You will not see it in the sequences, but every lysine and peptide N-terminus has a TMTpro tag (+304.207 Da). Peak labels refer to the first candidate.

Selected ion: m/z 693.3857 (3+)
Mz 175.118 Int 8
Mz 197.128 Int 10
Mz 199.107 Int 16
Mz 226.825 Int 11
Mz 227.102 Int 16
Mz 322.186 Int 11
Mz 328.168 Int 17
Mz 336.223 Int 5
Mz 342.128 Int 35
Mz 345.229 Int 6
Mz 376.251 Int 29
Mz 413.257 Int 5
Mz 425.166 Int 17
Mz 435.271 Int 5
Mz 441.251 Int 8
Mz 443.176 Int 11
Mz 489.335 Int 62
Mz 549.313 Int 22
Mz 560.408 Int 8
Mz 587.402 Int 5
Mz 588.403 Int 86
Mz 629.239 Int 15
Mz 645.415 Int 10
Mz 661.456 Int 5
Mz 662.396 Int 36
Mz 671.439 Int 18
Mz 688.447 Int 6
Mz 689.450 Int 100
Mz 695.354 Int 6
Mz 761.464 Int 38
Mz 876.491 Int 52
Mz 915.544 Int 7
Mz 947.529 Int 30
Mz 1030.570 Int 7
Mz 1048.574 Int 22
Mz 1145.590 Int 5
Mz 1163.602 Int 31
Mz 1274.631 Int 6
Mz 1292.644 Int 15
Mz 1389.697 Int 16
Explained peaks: y1+ (175.118) | y2+ (322.186) | y3+ (435.271) | y4+ (549.313) | y5+ (662.396) | y6+ (761.464) | y7+ (876.491) | y8+ (947.529) | y9+ (1048.574) | y10+ (1163.602) | y11+ (1292.644) | y12+ (1389.697) | y12++ (695.354) | b1+ (376.251) | b2+ (489.335) | b3+ (588.403) | b4+ (689.450) | b6+ (915.544) | b7+ (1030.570) | y10-H2O+ (1145.590) | y11-H2O+ (1274.631) | b4-H2O+ (671.439) | a3+ (560.408) | a4+ (661.456) | int. TP (199.107) | int. PE (227.102) | int. PED (342.128) | int. TPED (443.176) | int. PEDTAD (629.239)
Best hit: ALVTPEDTADVLNIFR [very high, 99%]
Elemental formula: C87[13C]7H153N21[15N]2O29
Error: -1.3 ppm
Cleavages seen: 15 of 15
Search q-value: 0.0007
Neutral mass: 2077.135 Da
Specificity: one end was not made by the enzyme
Order taken from the database: none

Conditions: Enzymatic digestion was performed using trypsin. Acquired on Orbitrap Fusion Lumos.